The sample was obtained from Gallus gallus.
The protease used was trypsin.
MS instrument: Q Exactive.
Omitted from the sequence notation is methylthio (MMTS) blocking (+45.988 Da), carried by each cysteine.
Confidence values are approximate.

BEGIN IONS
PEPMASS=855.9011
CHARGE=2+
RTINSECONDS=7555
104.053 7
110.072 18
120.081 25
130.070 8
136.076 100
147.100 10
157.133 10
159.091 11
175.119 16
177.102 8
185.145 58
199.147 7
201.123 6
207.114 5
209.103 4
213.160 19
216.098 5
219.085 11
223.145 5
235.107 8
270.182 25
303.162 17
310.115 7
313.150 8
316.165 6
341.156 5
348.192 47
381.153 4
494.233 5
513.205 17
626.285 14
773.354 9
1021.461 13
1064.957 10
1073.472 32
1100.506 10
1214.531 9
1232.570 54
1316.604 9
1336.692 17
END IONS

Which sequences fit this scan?
LAYMPNTFFIGDHAN [high]

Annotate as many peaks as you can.
immonium Y 136.076
y11 1232.570
b3 348.192
immonium F 120.081
immonium H 110.072
y5 513.205
y6 626.285
y9 1021.461
a2 157.133
y7 773.354
internal PNT 313.150
internal AY 235.107
immonium M 104.053
internal GDH 310.115
internal NT 216.098
internal AY-CO 207.114
y3 341.156
internal HA 209.103
internal GDHA 381.153

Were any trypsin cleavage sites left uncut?
None.

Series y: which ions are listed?
y3, y5, y6, y7, y9 and y11.

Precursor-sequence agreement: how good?
That is an error of +0.3 ppm, since the calculated m/z is 855.9009.

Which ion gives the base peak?
For m/z 136.076, the assignment is immonium Y: the immonium ion of tyrosine.